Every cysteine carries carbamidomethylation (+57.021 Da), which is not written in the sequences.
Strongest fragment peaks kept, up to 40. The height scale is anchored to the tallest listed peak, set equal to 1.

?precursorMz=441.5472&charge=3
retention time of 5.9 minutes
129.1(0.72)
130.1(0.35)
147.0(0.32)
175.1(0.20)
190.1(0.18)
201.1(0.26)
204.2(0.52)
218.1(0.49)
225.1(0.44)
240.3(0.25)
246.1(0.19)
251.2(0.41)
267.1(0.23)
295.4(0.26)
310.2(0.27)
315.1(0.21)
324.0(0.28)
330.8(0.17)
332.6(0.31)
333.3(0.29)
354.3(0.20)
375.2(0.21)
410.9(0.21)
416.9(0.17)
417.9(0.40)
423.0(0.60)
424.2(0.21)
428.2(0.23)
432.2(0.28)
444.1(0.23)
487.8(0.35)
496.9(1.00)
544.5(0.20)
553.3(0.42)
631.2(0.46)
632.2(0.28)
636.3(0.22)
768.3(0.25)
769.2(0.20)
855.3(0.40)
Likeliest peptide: GCLHSHGLQEGK, firm
Elemental formula: C54H87N19O18S; Calculated mass: 1321.6197 Da; Mass error: +0.0 ppm; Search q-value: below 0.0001; Source protein: M-phase inducer phosphatase 1 (CDC25A, P30304); Location: 158-169; Precursor neutral mass: 1321.620 Da
Peak annotations: y1 (147.0), y2 (204.2), y3 (333.3), y6 (631.2), y7 (768.3), y8 (855.3), y8(2+) (428.2), y9(2+) (496.9), y10(2+) (553.3), b2 (218.1), b7(2+) (375.2), b8(2+) (432.2), y1-H2O (129.1), y3-H2O (315.1), y4-NH3 (444.1), y10-H2O(2+) (544.5), a2 (190.1), b9(3+) or b3 (330.8)

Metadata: Organisms in this study: Homo sapiens and Human coronavirus OC43. Conditions of this sample: strain: HEK293; material: cells. Digestion was done with trypsin. The spectra come from Orbitrap Fusion Lumos, and fragmentation was by HCD. Expect fragment mass errors of up to 0.5 m/z.